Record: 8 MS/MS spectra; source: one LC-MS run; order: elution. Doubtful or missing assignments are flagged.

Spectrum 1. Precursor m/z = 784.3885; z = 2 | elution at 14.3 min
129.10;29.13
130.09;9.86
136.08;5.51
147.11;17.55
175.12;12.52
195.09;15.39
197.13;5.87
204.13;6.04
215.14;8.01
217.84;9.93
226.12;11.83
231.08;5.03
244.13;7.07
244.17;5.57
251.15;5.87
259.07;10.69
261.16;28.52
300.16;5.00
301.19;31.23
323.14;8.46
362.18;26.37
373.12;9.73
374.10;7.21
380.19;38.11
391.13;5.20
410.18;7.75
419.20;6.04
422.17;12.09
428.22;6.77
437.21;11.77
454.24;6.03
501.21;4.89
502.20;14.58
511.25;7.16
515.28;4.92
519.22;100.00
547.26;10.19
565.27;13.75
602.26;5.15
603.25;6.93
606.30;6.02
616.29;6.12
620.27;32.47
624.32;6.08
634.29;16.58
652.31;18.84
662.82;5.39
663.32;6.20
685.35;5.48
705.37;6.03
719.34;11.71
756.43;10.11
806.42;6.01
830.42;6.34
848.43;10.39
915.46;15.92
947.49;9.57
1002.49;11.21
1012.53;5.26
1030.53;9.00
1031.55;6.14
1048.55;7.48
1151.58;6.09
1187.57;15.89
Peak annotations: y1 at 147.11 | y2 at 261.16 | y3 at 422.17 | y4 at 519.22 | y5 at 620.27 | y6 at 719.34 | y8 at 915.46 | y9 at 1002.49 | y11 at 1187.57 | y12++ at 662.82 | b3 at 380.19 | b4 at 437.21 | b5 at 565.27 | b6 at 652.31 | b8 at 848.43 | b9 at 947.49 | b10 at 1048.55 | y1-H2O at 129.10 | y1-NH3 at 130.09 | y2-NH3 at 244.13 | y4-H2O at 501.21 | y4-NH3 at 502.20 | y5-H2O at 602.26 | y5-NH3 at 603.25 | b3-H2O at 362.18 | b4-H2O at 419.20 | b5-H2O at 547.26 | b6-H2O at 634.29 | b8-H2O at 830.42 | b10-H2O at 1030.53 | a2 at 215.14 | int. HG at 195.09 | int. PV at 197.13 | int. PC[+58.0055]-CO at 231.08 | int. LH at 251.15 | int. PC[+58.0055] at 259.07 | int. HGQ at 323.14 | int. PC[+58.0055]N at 373.12 | int. HGQS at 410.18 | y12++ iso1 at 663.32
Assignment: ELHGQSPVVTPC[+58.0055]NK selected as M+1 (prob. 90%)
Protein's organism: Mus musculus

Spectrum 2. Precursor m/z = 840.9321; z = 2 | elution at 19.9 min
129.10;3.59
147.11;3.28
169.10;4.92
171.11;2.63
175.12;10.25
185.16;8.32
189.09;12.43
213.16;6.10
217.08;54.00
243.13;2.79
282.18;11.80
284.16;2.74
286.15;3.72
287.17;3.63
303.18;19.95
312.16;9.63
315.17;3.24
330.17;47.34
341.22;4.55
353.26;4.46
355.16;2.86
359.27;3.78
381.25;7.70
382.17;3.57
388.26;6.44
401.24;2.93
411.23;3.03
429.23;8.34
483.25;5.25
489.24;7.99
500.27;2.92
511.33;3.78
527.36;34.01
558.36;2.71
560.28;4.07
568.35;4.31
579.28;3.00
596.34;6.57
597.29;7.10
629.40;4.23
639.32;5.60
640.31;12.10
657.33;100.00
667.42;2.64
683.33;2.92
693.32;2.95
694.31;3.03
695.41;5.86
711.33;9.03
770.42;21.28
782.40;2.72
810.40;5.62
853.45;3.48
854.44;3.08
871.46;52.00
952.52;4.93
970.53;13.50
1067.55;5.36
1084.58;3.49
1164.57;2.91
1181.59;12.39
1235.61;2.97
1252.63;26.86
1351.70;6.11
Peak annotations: y1 at 175.12 | y2 at 303.18 | y4 at 489.24 | y5 at 560.28 | y6 at 657.33 | y7 at 770.42 | y8 at 871.46 | y9 at 970.53 | y10 at 1084.58 | y11 at 1181.59 | y12 at 1252.63 | y13 at 1351.70 | b2 at 217.08 | b3 at 330.17 | b4 at 429.23 | b5 at 500.27 | b6 at 597.29 | b7 at 711.33 | b8 at 810.40 | y2-NH3 at 286.15 | y6-H2O at 639.32 | y6-NH3 at 640.31 | y8-H2O at 853.45 | y8-NH3 at 854.44 | y9-H2O at 952.52 | y10-NH3 at 1067.55 | y11-NH3 at 1164.57 | y12-NH3 at 1235.61 | b3-H2O at 312.16 | b4-H2O at 411.23 | b6-H2O at 579.28 | b7-H2O at 693.32 | b7-NH3 at 694.31 | a2 at 189.09 | a4 at 401.24 | a7 at 683.33 | a8 at 782.40 | int. PA at 169.10 | int. VA at 171.11 | int. LV-CO at 185.16 | int. LV at 213.16 | int. EL at 243.13 | int. LPA at 282.18 | int. NVT at 315.17 | int. PAGE at 355.16 | int. VAN[-17.0265]N at 382.17
Assignment: SELVAN[-17.0265]NVTLPAGEQR (prob. 70%); else anything else (prob. 30%)

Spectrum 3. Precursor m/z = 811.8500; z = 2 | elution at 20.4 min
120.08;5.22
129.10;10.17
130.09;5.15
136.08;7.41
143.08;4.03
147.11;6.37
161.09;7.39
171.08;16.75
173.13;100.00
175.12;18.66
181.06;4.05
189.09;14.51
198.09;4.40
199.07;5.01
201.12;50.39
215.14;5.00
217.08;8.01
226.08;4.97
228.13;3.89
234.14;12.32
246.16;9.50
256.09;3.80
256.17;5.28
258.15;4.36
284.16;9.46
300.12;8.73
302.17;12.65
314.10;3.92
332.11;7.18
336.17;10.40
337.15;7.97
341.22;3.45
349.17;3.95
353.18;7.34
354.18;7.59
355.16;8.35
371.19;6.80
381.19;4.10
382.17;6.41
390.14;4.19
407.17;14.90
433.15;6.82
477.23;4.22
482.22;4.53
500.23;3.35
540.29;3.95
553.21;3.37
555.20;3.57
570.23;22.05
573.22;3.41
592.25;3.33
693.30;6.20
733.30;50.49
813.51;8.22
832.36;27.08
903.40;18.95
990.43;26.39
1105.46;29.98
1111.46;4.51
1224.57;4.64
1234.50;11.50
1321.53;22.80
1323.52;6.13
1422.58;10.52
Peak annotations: y1 at 175.12 | y2 at 246.16 | y3 at 407.17 | y4 at 570.23 | y5 at 733.30 | y6 at 832.36 | y7 at 903.40 | y8 at 990.43 | y9 at 1105.46 | y10 at 1234.50 | y11 at 1321.53 | y12 at 1422.58 | b2 at 201.12 | b3 at 302.17 | y3-NH3 at 390.14 | y4-NH3 at 553.21 | b3-H2O at 284.16 | b4-H2O at 371.19 | b5-H2O at 500.23 | a2 at 173.13 | int. TS-CO at 161.09 | int. TS-H2O at 171.08 | int. TS at 189.09 | int. SE-H2O at 199.07 | int. LT at 215.14 | int. SE at 217.08 | int. SAV at 258.15 | int. SED-H2O at 314.10 | int. SED at 332.11 | int. TSED at 433.15 | imm(Y) at 136.08
Assignment: SLTSEDSAVYYC[+58.0055]AR (prob. 90%)

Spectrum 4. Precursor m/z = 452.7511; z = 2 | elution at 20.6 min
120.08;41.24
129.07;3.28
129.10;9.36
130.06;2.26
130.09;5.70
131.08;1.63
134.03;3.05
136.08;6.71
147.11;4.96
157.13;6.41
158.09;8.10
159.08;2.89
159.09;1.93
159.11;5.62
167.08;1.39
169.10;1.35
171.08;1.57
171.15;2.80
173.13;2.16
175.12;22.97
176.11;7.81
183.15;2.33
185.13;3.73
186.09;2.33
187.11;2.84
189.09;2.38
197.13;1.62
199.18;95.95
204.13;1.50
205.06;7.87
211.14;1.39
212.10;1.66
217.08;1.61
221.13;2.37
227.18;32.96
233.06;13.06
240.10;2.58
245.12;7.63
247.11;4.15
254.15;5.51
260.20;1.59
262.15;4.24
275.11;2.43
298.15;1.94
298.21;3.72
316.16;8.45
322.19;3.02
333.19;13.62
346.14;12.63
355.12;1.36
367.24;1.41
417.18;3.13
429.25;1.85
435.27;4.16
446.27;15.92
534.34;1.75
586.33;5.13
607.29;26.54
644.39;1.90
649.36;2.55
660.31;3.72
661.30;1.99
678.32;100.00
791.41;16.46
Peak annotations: y1 at 175.12 | y2 at 262.15 | y3 at 333.19 | y4 at 446.27 | y5 at 607.29 | y6 at 678.32 | y7 at 791.41 | b2 at 227.18 | b3 at 298.21 | y1-NH3 at 158.09 | y2-NH3 at 245.12 | y3-NH3 at 316.16 | y4-NH3 at 429.25 | y6-H2O at 660.31 | y6-NH3 at 661.30 | a2 at 199.18 | int. AS-CO at 131.08 | int. LA-CO at 157.13 | int. AS at 159.08 | int. LA at 185.13 | int. AC[+58.0055]-CO at 205.06 | int. AC[+58.0055] at 233.06 | int. C[+58.0055]I-CO at 247.11 | int. C[+58.0055]I at 275.11 | int. LAC[+58.0055] at 346.14 | int. AC[+58.0055]IA at 417.18
Assignment: LLAC[+58.0055]IASR (prob. 90%)
Protein's organism: Mus musculus

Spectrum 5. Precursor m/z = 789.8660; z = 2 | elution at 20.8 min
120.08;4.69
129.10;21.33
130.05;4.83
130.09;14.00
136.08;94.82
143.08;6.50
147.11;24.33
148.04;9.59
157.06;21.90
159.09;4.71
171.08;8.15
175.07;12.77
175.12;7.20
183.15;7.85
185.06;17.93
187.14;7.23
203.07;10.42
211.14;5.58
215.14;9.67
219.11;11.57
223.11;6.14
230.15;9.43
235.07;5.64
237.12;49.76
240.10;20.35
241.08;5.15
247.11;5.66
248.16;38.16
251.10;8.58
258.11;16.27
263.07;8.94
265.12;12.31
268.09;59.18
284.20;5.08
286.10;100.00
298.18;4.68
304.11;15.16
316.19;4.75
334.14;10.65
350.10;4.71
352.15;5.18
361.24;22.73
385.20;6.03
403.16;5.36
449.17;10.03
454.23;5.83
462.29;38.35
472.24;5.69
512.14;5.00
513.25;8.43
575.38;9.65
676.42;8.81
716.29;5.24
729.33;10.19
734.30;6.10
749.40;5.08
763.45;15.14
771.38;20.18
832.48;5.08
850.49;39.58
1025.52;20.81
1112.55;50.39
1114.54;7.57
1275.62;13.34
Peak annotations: y1 at 147.11 | y2 at 248.16 | y3 at 361.24 | y4 at 462.29 | y5 at 575.38 | y6 at 676.42 | y7 at 763.45 | y8 at 850.49 | y10 at 1112.55 | b2 at 203.07 | b3 at 304.11 | y1-H2O at 129.10 | y1-NH3 at 130.09 | y2-H2O at 230.15 | y8-H2O at 832.48 | b2-H2O at 185.06 | b3-H2O at 286.10 | b4-H2O at 449.17 | a2 at 175.07 | int. TL-CO at 187.14 | int. TL at 215.14 | int. M[+15.9949]S at 235.07 | int. TY-CO at 237.12 | int. TY-H2O at 247.11 | int. S[+27.9949]M[+15.9949] at 263.07 | int. TY at 265.12 | int. TLT-H2O at 298.18 | int. TLT at 316.19 | int. STY-H2O at 334.14 | int. S[+27.9949]M[+15.9949]S at 350.10 | int. STY at 352.15 | imm(Y) at 136.08
Assignment: DSTYS[+27.9949]M[+15.9949]SSTLTLTK (prob. 85%); else anything else (prob. 15%)
Chemical formula: C65H107N15O28S
Intensity explained: 67%
Order not shown by the fragments: D1-S2, S5-M6

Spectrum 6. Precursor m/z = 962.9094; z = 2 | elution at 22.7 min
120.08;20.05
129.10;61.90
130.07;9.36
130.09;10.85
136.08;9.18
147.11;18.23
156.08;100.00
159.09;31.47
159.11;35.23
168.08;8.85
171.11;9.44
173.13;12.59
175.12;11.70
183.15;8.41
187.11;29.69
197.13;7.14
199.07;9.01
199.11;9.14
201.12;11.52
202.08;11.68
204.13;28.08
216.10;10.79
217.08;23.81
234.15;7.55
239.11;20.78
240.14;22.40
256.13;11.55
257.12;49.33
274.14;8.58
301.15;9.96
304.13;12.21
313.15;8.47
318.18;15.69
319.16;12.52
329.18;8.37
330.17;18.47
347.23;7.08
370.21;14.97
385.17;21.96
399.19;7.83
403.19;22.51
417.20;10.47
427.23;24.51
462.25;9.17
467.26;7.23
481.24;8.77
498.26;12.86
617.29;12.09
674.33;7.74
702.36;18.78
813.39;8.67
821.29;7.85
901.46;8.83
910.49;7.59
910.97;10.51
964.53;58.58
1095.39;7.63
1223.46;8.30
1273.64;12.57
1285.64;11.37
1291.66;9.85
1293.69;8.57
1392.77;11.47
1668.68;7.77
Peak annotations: y1 at 156.08 | y2 at 257.12 | y3 at 370.21 | y4 at 498.26 | y6 at 702.36 | b3 at 329.18 | b7 at 821.29 | b9 at 1095.39 | b10 at 1223.46 | b14 at 1668.68 | y2-H2O at 239.11 | y4-NH3 at 481.24 | y7-NH3 at 813.39 | b2-H2O at 240.14 | imm(F) at 120.08
Assignment: KEAESC[+58.0055]DC[+58.0055]LQGFQLTH (prob. 90%)

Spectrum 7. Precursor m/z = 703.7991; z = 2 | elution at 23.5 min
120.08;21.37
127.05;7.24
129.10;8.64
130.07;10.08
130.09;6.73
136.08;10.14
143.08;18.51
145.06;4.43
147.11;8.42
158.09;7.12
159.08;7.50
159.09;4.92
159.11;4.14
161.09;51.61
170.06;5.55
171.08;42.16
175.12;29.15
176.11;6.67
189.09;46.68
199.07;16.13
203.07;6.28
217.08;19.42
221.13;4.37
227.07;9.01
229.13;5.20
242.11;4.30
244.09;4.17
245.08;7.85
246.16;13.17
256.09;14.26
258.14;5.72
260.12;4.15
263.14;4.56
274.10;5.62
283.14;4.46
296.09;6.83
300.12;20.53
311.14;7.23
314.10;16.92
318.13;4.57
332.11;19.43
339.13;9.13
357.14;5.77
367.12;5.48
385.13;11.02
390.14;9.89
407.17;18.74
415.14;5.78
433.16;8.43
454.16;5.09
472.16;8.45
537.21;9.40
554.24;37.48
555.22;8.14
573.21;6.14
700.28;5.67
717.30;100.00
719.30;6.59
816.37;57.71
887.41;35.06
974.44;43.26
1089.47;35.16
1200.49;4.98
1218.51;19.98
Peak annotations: y1 at 175.12 | y2 at 246.16 | y3 at 407.17 | y4 at 554.24 | y5 at 717.30 | y6 at 816.37 | y7 at 887.41 | y8 at 974.44 | y9 at 1089.47 | y10 at 1218.51 | b2 at 189.09 | b3 at 318.13 | b4 at 433.16 | y1-NH3 at 158.09 | y2-NH3 at 229.13 | y3-NH3 at 390.14 | y4-NH3 at 537.21 | y5-NH3 at 700.28 | y10-H2O at 1200.49 | b2-H2O at 171.08 | b3-H2O at 300.12 | b4-H2O at 415.14 | b6-H2O at 573.21 | a2 at 161.09 | int. SA at 159.08 | int. SE-H2O at 199.07 | int. DS at 203.07 | int. SE at 217.08 | int. ED-H2O at 227.07 | int. ED at 245.08 | int. DSA-H2O at 256.09 | int. VY at 263.14 | int. DSA at 274.10 | int. YF-CO at 283.14 | int. YF at 311.14 | int. SED-H2O at 314.10 | int. SED at 332.11 | imm(F) at 120.08 | imm(Y) at 136.08
Assignment: TSEDSAVYFC[+58.0055]AR (prob. 90%)

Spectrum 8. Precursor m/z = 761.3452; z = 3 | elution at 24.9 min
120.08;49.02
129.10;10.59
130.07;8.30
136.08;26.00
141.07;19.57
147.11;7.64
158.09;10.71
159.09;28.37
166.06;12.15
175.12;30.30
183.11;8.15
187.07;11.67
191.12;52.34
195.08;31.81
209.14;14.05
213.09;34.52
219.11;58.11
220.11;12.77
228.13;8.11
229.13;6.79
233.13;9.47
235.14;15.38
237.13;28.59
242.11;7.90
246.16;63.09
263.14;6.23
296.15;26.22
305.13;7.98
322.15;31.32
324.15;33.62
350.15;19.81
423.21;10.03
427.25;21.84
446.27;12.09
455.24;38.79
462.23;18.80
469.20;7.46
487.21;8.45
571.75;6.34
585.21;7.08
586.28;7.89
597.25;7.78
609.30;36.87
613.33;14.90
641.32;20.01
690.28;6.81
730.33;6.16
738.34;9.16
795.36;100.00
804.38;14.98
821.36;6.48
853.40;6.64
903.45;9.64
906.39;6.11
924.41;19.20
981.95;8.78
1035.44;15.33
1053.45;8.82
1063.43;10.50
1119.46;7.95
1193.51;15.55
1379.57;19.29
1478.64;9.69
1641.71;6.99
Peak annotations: y1 at 175.12 | y2 at 246.16 | y4 at 462.23 | y11 at 1193.51 | y11++ at 597.25 | y13 at 1379.57 | y14 at 1478.64 | y15 at 1641.71 | y15++ at 821.36 | b2 at 219.11 | b4 at 455.24 | b5 at 641.32 | b6 at 804.38 | b7 at 903.45 | y1-NH3 at 158.09 | y2-NH3 at 229.13 | y7-NH3 at 730.33 | y10-NH3 at 1119.46 | a2 at 191.12 | a4 at 427.25 | a5 at 613.33 | int. GE at 187.07 | int. VH-CO at 209.14 | int. YV-CO at 235.14 | int. VH at 237.13 | int. YV at 263.14 | int. HW-CO at 296.15 | int. WY-CO at 322.15 | int. HW at 324.15 | int. WY at 350.15 | int. VHW at 423.21 | int. HWY at 487.21 | imm(F) at 120.08 | imm(Y) at 136.08 | imm(W) at 159.09
Assignment: AFVHWYVGEGMEEGEVSEAR (prob. 40%); else anything else (prob. 60%)

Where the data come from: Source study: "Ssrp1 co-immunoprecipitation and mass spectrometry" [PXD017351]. The sample originates from Mus musculus. Recorded for this sample: strain: E14 embryonic stem cells; material: cells; treatment: control: 3HA tag only (empty pCAG-3HA); extract: anti-HA immunoprecipitation. Enzyme: trypsin. The fragmentation method was HCD, and the measurements were made on Q Exactive.